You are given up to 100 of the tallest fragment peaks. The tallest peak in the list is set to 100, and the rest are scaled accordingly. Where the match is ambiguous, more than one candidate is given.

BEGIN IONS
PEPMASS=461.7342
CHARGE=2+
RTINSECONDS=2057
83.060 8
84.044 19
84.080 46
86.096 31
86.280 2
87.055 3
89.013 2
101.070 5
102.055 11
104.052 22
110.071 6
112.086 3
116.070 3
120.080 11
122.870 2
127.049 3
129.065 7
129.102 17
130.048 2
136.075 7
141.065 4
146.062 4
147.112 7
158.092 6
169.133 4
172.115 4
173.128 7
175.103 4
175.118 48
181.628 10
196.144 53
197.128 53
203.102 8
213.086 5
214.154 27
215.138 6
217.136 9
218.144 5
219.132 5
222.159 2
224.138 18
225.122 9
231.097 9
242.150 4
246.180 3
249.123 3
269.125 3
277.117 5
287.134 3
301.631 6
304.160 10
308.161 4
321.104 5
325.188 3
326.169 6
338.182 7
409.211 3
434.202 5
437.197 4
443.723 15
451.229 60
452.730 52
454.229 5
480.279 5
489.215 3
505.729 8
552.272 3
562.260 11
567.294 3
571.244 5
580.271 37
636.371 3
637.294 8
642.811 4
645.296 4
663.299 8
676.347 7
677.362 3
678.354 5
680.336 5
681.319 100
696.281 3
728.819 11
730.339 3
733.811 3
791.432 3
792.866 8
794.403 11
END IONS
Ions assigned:
175.118 y(1) +R
304.160 y(2) +E
451.229 y(3) +F
580.271 y(4) +E
681.319 y(5) +T
794.403 y(6) +L
242.150 b(2) +QL
158.092 y(1)-NH3
287.134 y(2)-NH3
434.202 y(3)-NH3
562.260 y(4)-H2O
224.138 b(2)-H2O
225.122 b(2)-NH3
325.188 b(3)-H2O
326.169 b(3)-NH3
454.229 b(4)-H2O
730.339 b(6)-H2O
101.070 a(1)
214.154 a(2)
452.730 prec-H2O++
197.128 internal-LT-H2O
203.102 internal-TE-CO
213.086 internal-TE-H2O
215.138 internal-LT
231.097 internal-TE
249.123 internal-EF-CO
277.117 internal-EF
84.044 Imm-E-H2O
86.096 Imm-L/I
102.055 Imm-E
112.086 Imm-R-NH3
120.080 Imm-F
Peptide call: QLTEFER
Assignment confidence: firm
Alternatives: nothing close
Modifications: none
Error: -1.9 ppm
Matched intensity: 59%
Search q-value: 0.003

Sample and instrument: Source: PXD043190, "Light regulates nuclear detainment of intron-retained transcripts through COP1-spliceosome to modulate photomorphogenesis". Sample: Arabidopsis thaliana. The sample: genotype: DCS2 overexpression (YFP tag); treatment: immunoprecipitation bait DCS2 (YFP tag). Cleavage enzyme: trypsin. Precursors were fragmented using HCD; instrument: Orbitrap Fusion.